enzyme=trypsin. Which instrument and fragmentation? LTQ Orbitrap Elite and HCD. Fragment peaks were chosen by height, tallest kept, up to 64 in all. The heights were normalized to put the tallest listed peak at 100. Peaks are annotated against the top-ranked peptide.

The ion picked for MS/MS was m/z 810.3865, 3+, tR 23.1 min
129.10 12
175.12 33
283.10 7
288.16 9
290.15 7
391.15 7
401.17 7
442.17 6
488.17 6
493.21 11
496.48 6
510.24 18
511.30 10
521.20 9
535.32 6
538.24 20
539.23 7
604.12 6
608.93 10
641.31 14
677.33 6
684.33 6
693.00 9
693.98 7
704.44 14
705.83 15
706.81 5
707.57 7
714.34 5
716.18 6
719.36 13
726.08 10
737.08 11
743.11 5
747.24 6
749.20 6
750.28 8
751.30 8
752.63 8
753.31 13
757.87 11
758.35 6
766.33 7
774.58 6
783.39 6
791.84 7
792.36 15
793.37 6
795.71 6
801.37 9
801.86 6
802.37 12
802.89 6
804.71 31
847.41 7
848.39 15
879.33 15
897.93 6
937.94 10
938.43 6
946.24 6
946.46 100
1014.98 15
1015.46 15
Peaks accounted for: y_1 +R at 175.12, y_2 +D at 290.15, y_7 at 719.36, y_11²⁺ at 641.31, y_12²⁺ +E at 705.83, y_14²⁺ +GD at 791.84, y_15²⁺ +L at 848.39, y_16²⁺ +V at 897.93, y_17²⁺ +P at 946.46, y_18²⁺ +H at 1014.98, b_4 at 401.17, b_5 +H at 538.24, b_10²⁺ at 510.24, y_17-NH3²⁺ at 937.94, b_5-NH3 at 521.20, precursor-NH3³⁺ at 804.71
Possible identities:
1. TGNQHPVLGDEYRQDGASLTDR, probable, 90%
Elemental formula: C100H157N33O38
Calculated mass: 2428.1367 Da
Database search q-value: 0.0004
Neutral mass: 2428.138 Da
Residues the ladder does not order: T1-Q4, G9-D10, Y12-D15, G16-T20